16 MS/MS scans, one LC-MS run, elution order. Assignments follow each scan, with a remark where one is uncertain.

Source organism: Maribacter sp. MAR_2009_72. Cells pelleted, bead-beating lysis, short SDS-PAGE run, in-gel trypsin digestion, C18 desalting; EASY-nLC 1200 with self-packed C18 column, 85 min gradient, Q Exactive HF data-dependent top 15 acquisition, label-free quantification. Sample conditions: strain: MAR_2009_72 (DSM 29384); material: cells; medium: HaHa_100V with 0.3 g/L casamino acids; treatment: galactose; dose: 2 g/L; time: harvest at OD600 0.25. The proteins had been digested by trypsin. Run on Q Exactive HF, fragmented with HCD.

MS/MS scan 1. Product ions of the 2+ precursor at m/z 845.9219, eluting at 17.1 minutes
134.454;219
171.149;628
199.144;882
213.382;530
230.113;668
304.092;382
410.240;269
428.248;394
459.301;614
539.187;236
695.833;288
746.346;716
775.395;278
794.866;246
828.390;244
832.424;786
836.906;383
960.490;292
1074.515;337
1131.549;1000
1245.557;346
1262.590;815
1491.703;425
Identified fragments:
459.301,y4
775.395,y8
832.424,y9 +G
960.490,y10 +Q
1074.515,y11 +N
1131.549,y12 +G
1262.590,y13 +M
695.833,y14²⁺ +Q
1491.703,y15 +T
746.346,y15²⁺
199.144,b2 +VV
428.248,b4 +TQ
1245.557,y13-NH3
410.240,b4-H2O
171.149,a2
836.906,parent-NH3²⁺
230.113,internal TQ
Assignment: VVTQMGNQGGSGDGVRK at M+1 [99%]
Mods: none
Share of listed intensity explained: 83%
Residues whose order the peaks leave open: G10-D13, G14-K17

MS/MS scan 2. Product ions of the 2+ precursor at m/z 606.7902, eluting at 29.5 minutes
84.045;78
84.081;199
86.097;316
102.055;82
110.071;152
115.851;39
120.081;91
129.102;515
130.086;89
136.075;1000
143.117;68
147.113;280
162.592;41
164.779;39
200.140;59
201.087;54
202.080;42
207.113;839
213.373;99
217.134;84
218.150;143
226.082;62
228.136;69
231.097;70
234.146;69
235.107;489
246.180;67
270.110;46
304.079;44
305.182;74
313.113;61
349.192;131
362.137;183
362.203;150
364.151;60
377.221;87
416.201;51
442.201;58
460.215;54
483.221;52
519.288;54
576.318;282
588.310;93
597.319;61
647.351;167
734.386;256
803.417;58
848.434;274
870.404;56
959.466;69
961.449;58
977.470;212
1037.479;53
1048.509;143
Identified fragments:
147.113,y1 +K
218.150,y2 +A
349.192,y3 +M
576.318,y6 +GGL
647.351,y7 +A
734.386,y8 +S
848.434,y9 +N
977.470,y10 +E
1048.509,y11 +A
235.107,b2 +YA
364.151,b3 +E
129.102,y1-H2O
130.086,y1-NH3
200.140,y2-H2O
416.201,y9-NH3²⁺
959.466,y10-H2O
207.113,a2
201.087,internal AE
228.136,internal GGL
84.045,Imm-E-H2O
84.081,Imm-K-NH3
86.097,Imm-L/I
102.055,Imm-E
136.075,Imm-Y
Assignment: YAENSAGGLMAK at M+1 [99%]
Mods: none
Share of listed intensity explained: 73%
Residues whose order the peaks leave open: G7-L9

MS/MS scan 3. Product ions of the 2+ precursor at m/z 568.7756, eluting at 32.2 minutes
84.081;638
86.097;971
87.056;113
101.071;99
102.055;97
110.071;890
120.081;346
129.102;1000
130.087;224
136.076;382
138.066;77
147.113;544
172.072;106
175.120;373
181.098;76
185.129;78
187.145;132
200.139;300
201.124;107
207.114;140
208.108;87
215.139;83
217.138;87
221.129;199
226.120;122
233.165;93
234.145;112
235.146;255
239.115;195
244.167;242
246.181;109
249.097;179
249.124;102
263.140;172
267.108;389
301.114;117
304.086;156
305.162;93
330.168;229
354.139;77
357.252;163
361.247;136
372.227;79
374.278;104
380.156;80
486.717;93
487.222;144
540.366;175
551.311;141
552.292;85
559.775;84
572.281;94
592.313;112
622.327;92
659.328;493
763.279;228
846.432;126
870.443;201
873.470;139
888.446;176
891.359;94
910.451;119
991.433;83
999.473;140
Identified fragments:
147.113,y1 +K
246.181,y2 +V
374.278,y3 +K
870.443,y7
999.473,y8 +E
267.108,b2 +HE
354.139,b3 +S
763.279,b6 +MYD
891.359,b7 +K
129.102,y1-H2O
130.087,y1-NH3
357.252,y3-NH3
249.097,b2-H2O
486.717,b8-H2O²⁺
239.115,a2
559.775,parent-H2O²⁺
84.081,Imm-K-NH3
102.055,Imm-E
110.071,Imm-H
136.076,Imm-Y
Assignment: HESMYDKVK [99%]
Mods: none
Share of listed intensity explained: 44%
Residues whose order the peaks leave open: M4-D6

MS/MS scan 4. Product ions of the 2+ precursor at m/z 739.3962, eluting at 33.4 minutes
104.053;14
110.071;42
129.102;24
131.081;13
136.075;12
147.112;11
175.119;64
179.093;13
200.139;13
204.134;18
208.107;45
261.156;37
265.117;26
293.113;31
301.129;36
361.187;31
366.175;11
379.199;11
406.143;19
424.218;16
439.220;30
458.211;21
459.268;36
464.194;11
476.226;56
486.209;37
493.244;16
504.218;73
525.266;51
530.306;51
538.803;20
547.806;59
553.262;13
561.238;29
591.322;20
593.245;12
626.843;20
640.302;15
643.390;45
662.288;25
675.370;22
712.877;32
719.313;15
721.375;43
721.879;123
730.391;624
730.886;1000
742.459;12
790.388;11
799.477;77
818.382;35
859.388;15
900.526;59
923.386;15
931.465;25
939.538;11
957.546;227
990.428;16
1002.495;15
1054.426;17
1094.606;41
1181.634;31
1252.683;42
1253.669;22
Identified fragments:
175.119,y1 +R
459.268,y5
530.306,y6 +A
643.390,y7 +I
742.459,y8 +V
799.477,y9 +G
900.526,y10 +T
957.546,y11 +G
1094.606,y12 +H
547.806,y12²⁺
1181.634,y13 +S
591.322,y13²⁺
1252.683,y14 +A
626.843,y14²⁺
675.370,y15²⁺ +P
939.538,y11-H2O
538.803,y12-H2O²⁺
208.107,b2-H2O
366.175,b4-H2O
504.218,b5-NH3
561.238,b6-NH3
662.288,b7-NH3
719.313,b8-NH3
818.382,b9-NH3
931.465,b10-NH3
1002.495,b11-NH3
730.391,parent-H2O²⁺
730.886,parent-NH3²⁺
110.071,Imm-H
Assignment: QPASHGTGVIAGGAVR [99%]
Mods: none
Share of listed intensity explained: 76%
Residues whose order the peaks leave open: G12-V15

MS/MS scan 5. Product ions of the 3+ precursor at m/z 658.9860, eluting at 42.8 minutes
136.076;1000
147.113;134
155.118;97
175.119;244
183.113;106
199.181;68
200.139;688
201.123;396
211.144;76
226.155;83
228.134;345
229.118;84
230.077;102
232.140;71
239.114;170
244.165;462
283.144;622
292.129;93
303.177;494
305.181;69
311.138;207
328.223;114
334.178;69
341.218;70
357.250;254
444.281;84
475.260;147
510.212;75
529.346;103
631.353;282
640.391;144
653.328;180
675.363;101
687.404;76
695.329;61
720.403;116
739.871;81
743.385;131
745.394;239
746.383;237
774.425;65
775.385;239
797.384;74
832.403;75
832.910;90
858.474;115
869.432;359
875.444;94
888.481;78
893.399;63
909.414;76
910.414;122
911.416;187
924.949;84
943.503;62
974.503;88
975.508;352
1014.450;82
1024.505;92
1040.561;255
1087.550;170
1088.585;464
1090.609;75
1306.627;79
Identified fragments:
147.113,y1 +K
244.165,y2 +P
357.250,y3 +L
943.503,y9
1040.561,y10 +P
775.385,y15²⁺
832.403,y16²⁺ +N
311.138,b2 +YF
226.155,y2-H2O
743.385,y15-CH4SO²⁺
283.144,a2
510.212,internal PM(ox)GAH
136.076,Imm-Y
832.910,y16²⁺ M+1
Assignment: YFNPM(ox)GAHPSAEIGELPK at M+1 [90%]
Mods: oxidation on M5
Share of listed intensity explained: 32%
Residues whose order the peaks leave open: Y1-F2, P4-H8, S10-E15

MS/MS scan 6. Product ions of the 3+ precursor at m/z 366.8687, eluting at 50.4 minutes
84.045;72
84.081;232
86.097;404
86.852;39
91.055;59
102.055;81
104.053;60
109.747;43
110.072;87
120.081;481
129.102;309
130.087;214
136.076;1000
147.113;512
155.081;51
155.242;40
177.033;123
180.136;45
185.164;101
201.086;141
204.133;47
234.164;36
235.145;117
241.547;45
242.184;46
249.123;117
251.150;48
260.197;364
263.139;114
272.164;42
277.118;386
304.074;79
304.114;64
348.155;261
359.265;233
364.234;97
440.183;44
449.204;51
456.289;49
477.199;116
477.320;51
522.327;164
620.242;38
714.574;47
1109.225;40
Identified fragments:
147.113,y1 +K
260.197,y2 +L
359.265,y3 +V
180.136,y3²⁺
522.327,y4 +Y
277.118,b2 +FE
348.155,b3 +A
477.199,b4 +E
129.102,y1-H2O
130.087,y1-NH3
242.184,y2-H2O
249.123,a2
449.204,a4
201.086,internal EA
235.145,internal VY-CO
263.139,internal VY
84.045,Imm-E-H2O
84.081,Imm-K-NH3
86.097,Imm-L/I
102.055,Imm-E
120.081,Imm-F
136.076,Imm-Y
Assignment: FEAEVYVLK at M+1 [99%]
Mods: none
Share of listed intensity explained: 80%
From protein: Elongation factor Tu (tuf, A0A1H4J9K4)
Residues whose order the peaks leave open: F1-E2

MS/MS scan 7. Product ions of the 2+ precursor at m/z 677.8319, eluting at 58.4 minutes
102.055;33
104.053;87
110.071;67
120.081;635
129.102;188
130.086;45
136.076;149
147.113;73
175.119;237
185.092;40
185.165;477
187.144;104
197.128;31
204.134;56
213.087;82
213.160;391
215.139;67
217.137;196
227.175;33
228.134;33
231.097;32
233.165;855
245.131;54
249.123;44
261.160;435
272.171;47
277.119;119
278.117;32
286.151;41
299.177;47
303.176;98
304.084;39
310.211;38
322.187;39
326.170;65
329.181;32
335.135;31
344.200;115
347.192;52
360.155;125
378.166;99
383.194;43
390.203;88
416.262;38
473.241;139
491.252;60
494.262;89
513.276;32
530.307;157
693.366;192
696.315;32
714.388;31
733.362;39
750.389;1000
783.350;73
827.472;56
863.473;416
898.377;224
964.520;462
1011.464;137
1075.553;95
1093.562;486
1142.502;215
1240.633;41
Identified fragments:
147.113,y1 +K
204.134,y2 +G
347.192,y3 +E(me)
494.262,y4 +F
696.315,y6 +SD
783.350,y7 +S
898.377,y8 +D
1011.464,y9 +I
1142.502,y10 +M
213.160,b2 +VI
344.200,b3 +M
129.102,y1-H2O
130.086,y1-NH3
329.181,y3-H2O
185.165,a2
360.155,internal MID
473.241,internal IMID
104.053,Imm-M
120.081,Imm-F
Assignment: VIMIDSSDFE(me)GK [90%]
Mods: methylation on E10
Share of listed intensity explained: 33%
Residues whose order the peaks leave open: V1-I2, S7-D8

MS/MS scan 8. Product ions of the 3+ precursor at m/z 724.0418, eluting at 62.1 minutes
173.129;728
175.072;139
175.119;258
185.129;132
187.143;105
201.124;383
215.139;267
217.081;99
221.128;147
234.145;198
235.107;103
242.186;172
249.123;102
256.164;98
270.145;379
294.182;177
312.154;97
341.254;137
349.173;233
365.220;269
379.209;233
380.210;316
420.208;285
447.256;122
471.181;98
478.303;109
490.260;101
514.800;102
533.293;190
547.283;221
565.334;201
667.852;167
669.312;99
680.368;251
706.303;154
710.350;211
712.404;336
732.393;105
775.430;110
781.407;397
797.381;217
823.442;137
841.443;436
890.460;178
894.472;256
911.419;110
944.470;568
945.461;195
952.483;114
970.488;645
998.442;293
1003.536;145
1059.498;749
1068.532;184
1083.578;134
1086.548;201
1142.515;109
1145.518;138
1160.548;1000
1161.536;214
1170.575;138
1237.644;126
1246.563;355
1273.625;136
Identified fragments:
294.182,y2 +FK
365.220,y3 +A
478.303,y4 +I
565.334,y5 +S
712.404,y6 +F
841.443,y7 +E
970.488,y8 +E
1083.578,y9 +I
242.186,b2 +IK
341.254,b3 +V
1086.548,b11
823.442,y7-H2O
952.483,y8-H2O
533.293,y9-H2O²⁺
894.472,b9-H2O
1068.532,b11-H2O
471.181,internal PNGSD
Assignment: IKVPNGSDTSSIEEFSIAFK at M+1 [99%]
Mods: none
Share of listed intensity explained: 26%
Residues whose order the peaks leave open: I1-K2, P4-S11, F19-K20

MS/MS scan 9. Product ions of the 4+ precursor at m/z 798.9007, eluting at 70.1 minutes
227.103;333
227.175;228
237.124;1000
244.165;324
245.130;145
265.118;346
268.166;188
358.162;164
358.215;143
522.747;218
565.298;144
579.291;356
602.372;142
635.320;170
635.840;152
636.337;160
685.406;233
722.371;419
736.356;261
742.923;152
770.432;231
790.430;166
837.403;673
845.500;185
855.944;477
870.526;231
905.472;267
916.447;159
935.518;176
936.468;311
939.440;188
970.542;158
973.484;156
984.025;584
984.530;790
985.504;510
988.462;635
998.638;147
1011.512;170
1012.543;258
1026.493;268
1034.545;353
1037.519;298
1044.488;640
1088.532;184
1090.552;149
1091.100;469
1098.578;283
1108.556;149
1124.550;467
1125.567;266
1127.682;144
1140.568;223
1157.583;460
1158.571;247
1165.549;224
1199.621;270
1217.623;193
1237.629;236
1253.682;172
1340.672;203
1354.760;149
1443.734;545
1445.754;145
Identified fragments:
770.432,y6
1217.623,y10
1443.734,y12 +PE
722.371,y12²⁺
855.944,y15²⁺ +PGL
265.118,b2 +TY
1108.556,b10
1199.621,y10-H2O
1090.552,b10-H2O
237.124,a2
268.166,internal PGL
Assignment: TYESIVKGETM(ox)PEPGLPESFNVLMHELK at M+1 [60%] or other [40%]

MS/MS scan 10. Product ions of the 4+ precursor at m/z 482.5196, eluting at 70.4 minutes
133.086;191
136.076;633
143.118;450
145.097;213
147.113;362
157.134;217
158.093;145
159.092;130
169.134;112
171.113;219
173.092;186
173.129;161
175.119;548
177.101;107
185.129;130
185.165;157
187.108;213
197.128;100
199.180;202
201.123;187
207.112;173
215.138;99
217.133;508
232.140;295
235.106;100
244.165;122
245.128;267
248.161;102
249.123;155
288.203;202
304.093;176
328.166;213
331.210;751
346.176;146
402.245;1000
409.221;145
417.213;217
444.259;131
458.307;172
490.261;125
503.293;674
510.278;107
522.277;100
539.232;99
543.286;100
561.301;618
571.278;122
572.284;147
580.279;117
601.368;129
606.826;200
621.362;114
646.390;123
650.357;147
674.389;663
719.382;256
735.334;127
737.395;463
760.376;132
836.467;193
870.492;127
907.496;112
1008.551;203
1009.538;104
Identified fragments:
175.119,y1 +R
232.140,y2 +G
331.210,y3 +V
402.245,y4 +A
503.293,y5 +T
650.357,y6 +F
737.395,y7 +S
836.467,y8 +V
907.496,y9 +A
1008.551,y10 +T
490.261,b4
561.301,b5 +A
674.389,b6 +L
510.278,b9²⁺ +PFT
158.093,y1-NH3
719.382,y7-H2O
543.286,b5-H2O
646.390,a6
143.118,internal AV-CO
145.097,internal TA-CO
157.134,internal AL-CO
171.113,internal AV
173.092,internal TA
185.129,internal AL
187.108,internal VS
207.112,internal SF-CO
217.133,internal PF-CO
235.106,internal SF
245.128,internal PF
249.123,internal FT
328.166,internal PFT-H2O
346.176,internal PFT
417.213,internal PFTA
Assignment: KFVDALPFTAVSFTAVGR at M+1 [99%]
Mods: none
Share of listed intensity explained: 66%
Residues whose order the peaks leave open: K1-D4, P7-F8

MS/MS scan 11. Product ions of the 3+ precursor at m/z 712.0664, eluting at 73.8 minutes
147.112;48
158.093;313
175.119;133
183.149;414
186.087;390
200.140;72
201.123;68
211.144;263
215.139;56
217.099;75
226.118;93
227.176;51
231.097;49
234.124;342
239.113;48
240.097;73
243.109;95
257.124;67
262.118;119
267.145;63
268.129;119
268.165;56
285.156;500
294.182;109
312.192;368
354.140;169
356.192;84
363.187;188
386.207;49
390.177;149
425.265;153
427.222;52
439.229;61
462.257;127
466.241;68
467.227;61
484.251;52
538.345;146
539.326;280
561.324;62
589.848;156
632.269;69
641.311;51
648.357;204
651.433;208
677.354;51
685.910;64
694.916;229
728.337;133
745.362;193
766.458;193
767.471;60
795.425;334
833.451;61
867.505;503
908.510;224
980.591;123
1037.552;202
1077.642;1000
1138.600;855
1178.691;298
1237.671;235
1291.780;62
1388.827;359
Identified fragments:
175.119,y1 +R
425.265,y3 +LH
538.345,y4 +I
651.433,y5 +I
766.458,y6 +D
867.505,y7 +T
980.591,y8 +I
1077.642,y9 +P
539.326,y9²⁺
1178.691,y10 +T
589.848,y10²⁺
1291.780,y11 +I
1388.827,y12 +P
694.916,y12²⁺
262.118,b2 +NF
390.177,b3 +Q
745.362,b6 +QNL
158.093,y1-NH3
685.910,y12-H2O²⁺
728.337,b6-NH3
234.124,a2
183.149,internal LP-CO
211.144,internal LP
215.139,internal IT
227.176,internal II
243.109,internal QN
257.124,internal QQ
294.182,internal PIT-H2O
312.192,internal PIT
356.192,internal QNL
427.222,internal PITD
484.251,internal QQNL
Assignment: NFQQNLPITPITDIILHR at M+1 [99%]
Mods: none
Share of listed intensity explained: 59%
Residues whose order the peaks leave open: N1-F2, Q4-L6, L16-H17

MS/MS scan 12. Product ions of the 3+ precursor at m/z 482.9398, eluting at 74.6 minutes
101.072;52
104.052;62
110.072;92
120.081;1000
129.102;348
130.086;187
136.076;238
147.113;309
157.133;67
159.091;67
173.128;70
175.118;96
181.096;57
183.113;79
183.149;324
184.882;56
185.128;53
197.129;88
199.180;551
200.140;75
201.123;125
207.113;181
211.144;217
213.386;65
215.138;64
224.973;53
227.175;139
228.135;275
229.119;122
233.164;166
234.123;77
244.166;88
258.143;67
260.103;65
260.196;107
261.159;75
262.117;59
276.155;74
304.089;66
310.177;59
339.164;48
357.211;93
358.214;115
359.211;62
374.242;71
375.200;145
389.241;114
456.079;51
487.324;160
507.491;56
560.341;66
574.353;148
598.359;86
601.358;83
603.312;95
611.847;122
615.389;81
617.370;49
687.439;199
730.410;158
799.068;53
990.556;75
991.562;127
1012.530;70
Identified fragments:
147.113,y1 +K
260.196,y2 +L
374.242,y3 +N
487.324,y4 +L
244.166,y4²⁺
615.389,y5 +Q
730.410,y6 +D
228.135,b2 +LN
375.200,b3 +F
603.312,b5 +ID
129.102,y1-H2O
130.086,y1-NH3
357.211,y3-NH3
598.359,y5-NH3
200.140,a2
101.072,Imm-Q
120.081,Imm-F
Assignment: LNFIDLDQLNLK at M+1 [99%]
Mods: none
Share of listed intensity explained: 40%
Residues whose order the peaks leave open: L1-N2, I4-D5

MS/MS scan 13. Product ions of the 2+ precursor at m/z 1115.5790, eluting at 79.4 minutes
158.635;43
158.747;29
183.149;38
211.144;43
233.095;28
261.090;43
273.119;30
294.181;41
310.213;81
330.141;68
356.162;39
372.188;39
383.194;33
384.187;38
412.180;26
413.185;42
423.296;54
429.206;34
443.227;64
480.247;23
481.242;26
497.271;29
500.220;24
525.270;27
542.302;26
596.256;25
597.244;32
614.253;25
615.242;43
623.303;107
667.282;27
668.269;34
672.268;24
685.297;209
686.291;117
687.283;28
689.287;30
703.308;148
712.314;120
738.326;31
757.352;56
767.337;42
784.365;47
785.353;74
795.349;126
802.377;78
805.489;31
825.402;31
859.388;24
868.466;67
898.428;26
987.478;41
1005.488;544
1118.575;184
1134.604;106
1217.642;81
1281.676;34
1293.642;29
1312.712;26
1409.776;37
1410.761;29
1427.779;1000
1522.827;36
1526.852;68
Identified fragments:
294.181,y2 +FK
480.247,y4 +AD
738.326,y6 +EE
795.349,y7 +G
1005.488,y9 +PI
1118.575,y10 +L
1217.642,y11 +V
1427.779,y13 +PI
1526.852,y14 +V
261.090,b2 +EM
703.308,b7
802.377,b8 +V
987.478,y9-H2O
1312.712,y12-H2O
1409.776,y13-H2O
1410.761,y13-NH3
356.162,b3-H2O
413.185,b4-H2O
500.220,b5-H2O
615.242,b6-NH3
685.297,b7-H2O
784.365,b8-H2O
785.353,b8-NH3
233.095,a2
183.149,internal PI-CO
211.144,internal PI
273.119,internal SNA
310.213,internal VPI
330.141,internal GSNA
372.188,internal LGSN
423.296,internal PIVL
Assignment: EMLGSNAVPIVLPIGEEADFK at M+1 [99%]
Mods: none
Share of listed intensity explained: 70%
Residues whose order the peaks leave open: E1-M2, L3-A7, P9-I10, P13-I14, A18-D19, F20-K21

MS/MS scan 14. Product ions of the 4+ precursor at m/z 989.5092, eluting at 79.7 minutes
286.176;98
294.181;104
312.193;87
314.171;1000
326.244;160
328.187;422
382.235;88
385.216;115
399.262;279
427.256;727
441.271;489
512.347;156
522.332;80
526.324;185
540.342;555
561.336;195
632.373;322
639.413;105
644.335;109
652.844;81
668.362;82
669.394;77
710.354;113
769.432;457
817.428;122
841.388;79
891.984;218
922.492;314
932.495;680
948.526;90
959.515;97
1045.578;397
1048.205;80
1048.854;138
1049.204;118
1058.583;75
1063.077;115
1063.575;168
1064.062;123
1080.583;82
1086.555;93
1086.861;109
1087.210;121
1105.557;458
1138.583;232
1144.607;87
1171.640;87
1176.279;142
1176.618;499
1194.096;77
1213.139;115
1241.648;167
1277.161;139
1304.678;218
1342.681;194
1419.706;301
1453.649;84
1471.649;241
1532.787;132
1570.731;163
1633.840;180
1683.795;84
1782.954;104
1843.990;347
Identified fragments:
561.336,y5
632.373,y6 +A
769.432,y7 +H
385.216,y7²⁺
932.495,y8 +Y
1045.578,y9 +I
1176.618,y10 +M
1304.678,y11 +Q
652.844,y11²⁺
1419.706,y12 +D
710.354,y12²⁺
1532.787,y13 +L
1633.840,y14 +T
817.428,y14²⁺
1843.990,y16 +PI
922.492,y16²⁺
1144.607,y20²⁺
1213.139,y21²⁺ +H
1241.648,y22²⁺ +G
1277.161,y23²⁺ +A
1342.681,y24²⁺ +M
1048.205,y29³⁺
1086.555,y30³⁺ +D
1105.557,y31³⁺ +G
1138.583,y32³⁺ +V
1176.279,y33³⁺ +L
314.171,b3 +VDV
427.256,b4 +I
540.342,b5 +L
639.413,b6 +V
644.335,y11-NH3²⁺
522.332,b5-H2O
286.176,a3
399.262,a4
512.347,a5
294.181,internal TLP-H2O
312.193,internal TLP
326.244,internal VIL
328.187,internal DVI
441.271,internal DVIL
668.362,internal PITLDQ
Assignment: VDVILVGDSASNVMAGHETTLPITLDQMIYHASSVIR at M+2 [80%] or VDVILVGDSASN(deam)VMAGHETTLPITLDQMIYHASSVIR at M+1 [15%]

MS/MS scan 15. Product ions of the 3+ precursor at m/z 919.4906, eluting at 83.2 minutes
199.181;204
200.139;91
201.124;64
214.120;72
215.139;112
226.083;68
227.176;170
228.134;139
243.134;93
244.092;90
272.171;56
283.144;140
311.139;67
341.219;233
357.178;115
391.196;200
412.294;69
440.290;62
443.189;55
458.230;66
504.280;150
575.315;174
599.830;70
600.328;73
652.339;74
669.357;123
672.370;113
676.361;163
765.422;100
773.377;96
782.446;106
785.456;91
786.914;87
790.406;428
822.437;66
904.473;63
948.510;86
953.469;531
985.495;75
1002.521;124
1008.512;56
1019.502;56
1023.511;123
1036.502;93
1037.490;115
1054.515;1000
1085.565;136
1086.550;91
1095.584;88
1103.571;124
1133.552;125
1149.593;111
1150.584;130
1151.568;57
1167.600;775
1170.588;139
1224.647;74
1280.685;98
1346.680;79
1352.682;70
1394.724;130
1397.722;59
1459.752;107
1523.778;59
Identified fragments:
272.171,y2 +PR
672.370,y6
785.456,y7 +I
948.510,y8 +Y
1095.584,y9 +F
1352.682,y12 +EGA
904.473,b16²⁺
1149.593,y10-NH3
Assignment: VKSEFNELETLLEGAFYIGEITPR at M+1 [65%] or other [35%]

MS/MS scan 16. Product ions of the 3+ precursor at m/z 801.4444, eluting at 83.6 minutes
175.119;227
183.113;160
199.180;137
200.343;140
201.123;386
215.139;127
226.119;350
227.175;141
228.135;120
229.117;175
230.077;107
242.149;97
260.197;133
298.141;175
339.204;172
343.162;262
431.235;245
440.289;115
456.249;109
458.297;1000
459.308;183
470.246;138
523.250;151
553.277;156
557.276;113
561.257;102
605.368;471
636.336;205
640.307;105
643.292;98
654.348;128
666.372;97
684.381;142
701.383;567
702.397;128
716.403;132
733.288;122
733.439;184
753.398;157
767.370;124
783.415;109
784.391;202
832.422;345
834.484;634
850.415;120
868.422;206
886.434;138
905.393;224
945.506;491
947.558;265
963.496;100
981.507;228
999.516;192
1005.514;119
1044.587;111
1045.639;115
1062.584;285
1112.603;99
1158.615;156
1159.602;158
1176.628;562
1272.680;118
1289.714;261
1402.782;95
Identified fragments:
260.197,y2 +LK
458.297,y4 +PT
605.368,y5 +F
834.484,y7 +TQ
947.558,y8 +L
1062.584,y9 +D
1176.628,y10 +N
1289.714,y11 +L
1402.782,y12 +I
229.117,b2 +EV
654.348,b6
886.434,b8 +MT
999.516,b9 +I
1112.603,b10 +I
440.289,y4-H2O
716.403,y6-NH3
1044.587,y9-H2O
1158.615,y10-H2O
1159.602,y10-NH3
1272.680,y11-NH3
298.141,b3-H2O
523.250,b5-H2O
636.336,b6-H2O
767.370,b7-H2O
868.422,b8-H2O
981.507,b9-H2O
201.123,a2
199.180,internal II-CO
215.139,internal TI
226.119,internal PQ
227.175,internal II
228.135,internal LN
230.077,internal ND
242.149,internal QL
339.204,internal PQL
343.162,internal LND
456.249,internal ILND
470.246,internal PQLM
Assignment: EVSPQLMTIILNDLTQFPTLK at M+1 [99%]
Mods: none
Share of listed intensity explained: 64%
Residues whose order the peaks leave open: E1-V2, S3-L6, M7-T8, T15-Q16, P18-T19, L20-K21